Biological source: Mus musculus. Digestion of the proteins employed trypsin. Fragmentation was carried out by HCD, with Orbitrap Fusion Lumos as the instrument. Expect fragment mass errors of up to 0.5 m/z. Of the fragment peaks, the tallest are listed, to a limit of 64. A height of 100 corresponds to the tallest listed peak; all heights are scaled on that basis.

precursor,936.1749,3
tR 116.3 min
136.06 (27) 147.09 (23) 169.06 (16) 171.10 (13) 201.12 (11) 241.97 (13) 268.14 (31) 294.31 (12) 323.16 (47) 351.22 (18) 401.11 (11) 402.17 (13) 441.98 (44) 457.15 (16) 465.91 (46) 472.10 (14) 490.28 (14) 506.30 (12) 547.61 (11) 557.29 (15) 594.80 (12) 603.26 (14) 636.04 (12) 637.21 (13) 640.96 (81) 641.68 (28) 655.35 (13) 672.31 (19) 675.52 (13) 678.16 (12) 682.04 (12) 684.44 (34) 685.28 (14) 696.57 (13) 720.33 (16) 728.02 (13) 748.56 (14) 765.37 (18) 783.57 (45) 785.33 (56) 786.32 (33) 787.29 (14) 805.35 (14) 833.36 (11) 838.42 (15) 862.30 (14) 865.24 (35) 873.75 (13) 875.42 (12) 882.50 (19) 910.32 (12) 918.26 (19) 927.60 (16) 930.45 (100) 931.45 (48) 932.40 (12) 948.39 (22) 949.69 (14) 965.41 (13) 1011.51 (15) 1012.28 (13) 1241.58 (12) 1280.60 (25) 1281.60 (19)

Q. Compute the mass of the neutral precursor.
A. 2805.503 Da, from (m/z − 1.00728) × 3.

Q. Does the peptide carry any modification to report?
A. The answer is no.

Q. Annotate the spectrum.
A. y4 at 506.30, y6 +TL at 720.33, y7 +I at 833.36, y8 +P at 930.45, y8^2+ at 465.91, y12 at 1280.60, y12^2+ at 640.96, y13^2+ +S at 684.44, y15^2+ +PT at 783.57, y16^2+ +Y at 865.24, b2 +VT at 201.12, b5 +LKD at 557.29, b6 +D at 672.31, b7 +I at 785.33, b8 +P at 882.50, b8^2+ at 441.98, b9^2+ +P at 490.28, b11 +VY at 1241.58, y19^2+ or y9-H2O at 1011.51, imm(Y) at 136.06, b7 isotope at 786.32, y8 isotope at 931.45, y12 isotope at 1281.60

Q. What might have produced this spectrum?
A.
- VTLKDDIPPVYPTSPGPVPITLAMER 99%

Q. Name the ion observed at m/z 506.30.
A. At m/z 506.30: y4, corresponding to the last 4 residues (AMER), charge 1+.